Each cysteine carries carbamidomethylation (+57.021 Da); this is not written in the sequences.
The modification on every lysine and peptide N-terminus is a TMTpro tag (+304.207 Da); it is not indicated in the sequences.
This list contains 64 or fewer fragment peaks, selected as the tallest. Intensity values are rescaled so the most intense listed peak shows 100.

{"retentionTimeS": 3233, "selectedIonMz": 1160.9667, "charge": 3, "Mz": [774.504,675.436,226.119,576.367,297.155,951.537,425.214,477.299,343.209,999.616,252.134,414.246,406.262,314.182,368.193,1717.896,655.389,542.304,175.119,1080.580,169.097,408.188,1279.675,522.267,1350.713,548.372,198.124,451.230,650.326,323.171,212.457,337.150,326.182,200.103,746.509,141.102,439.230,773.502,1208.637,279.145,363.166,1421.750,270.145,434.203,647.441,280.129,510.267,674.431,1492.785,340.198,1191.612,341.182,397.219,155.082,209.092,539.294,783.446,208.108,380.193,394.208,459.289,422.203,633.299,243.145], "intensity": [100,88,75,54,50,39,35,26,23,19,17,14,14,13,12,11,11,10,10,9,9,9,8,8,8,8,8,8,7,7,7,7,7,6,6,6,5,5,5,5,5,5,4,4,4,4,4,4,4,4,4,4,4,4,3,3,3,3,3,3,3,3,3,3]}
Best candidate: TAVVVPQPQAQPATAPQAAAAQEPAQIQAPAR 99%
PTMs: only the fixed ones
Formula: C146[13C]7H251N43[15N]2O47
Error: -0.8 ppm
Share of listed intensity explained: 89%
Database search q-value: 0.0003
Source protein: AP2-associated protein kinase 1 (Aak1, A0A8I6ALS6)
Protein positions: 569-600
Precursor neutral mass: 3479.878 Da
Residues whose order the peaks leave open: P6-Q7, P8-A15, P16-Q17, P24-A25, P30-A31
Peak annotations: {"141.102": "int PA-CO", "169.097": "int PA", "175.119": "y1", "198.124": "int PQ-CO", "200.103": "int QA", "226.119": "int PQ", "252.134": "int PAT-H2O", "270.145": "int PAT", "297.155": "int PQA", "323.171": "int PQP", "326.182": "y3-NH3", "341.182": "int PATA", "343.209": "y3", "368.193": "int AQPA", "397.219": "y4-NH3", "406.262": "b1", "414.246": "y4", "425.214": "int QPQA", "439.230": "int PQAAA", "451.230": "int PQPQ", "459.289": "b2-H2O", "477.299": "b2", "510.267": "int PQAAAA", "522.267": "int PQPQA", "542.304": "y5", "548.372": "a3", "576.367": "b3", "647.441": "a4", "650.326": "int PQPQAQ", "655.389": "y6", "675.436": "b4", "746.509": "a5", "774.504": "b5", "783.446": "y7", "951.537": "y9", "999.616": "b7", "1080.580": "y10", "1191.612": "y11-NH3", "1208.637": "y11", "1279.675": "y12", "1350.713": "y13", "1421.750": "y14", "1492.785": "y15", "1717.896": "y17"}

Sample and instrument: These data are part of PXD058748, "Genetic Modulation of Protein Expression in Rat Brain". The sample material stems from Rattus norvegicus. Recorded for this sample: material: whole brain. The protease used was trypsin. Acquired on Orbitrap Fusion with HCD.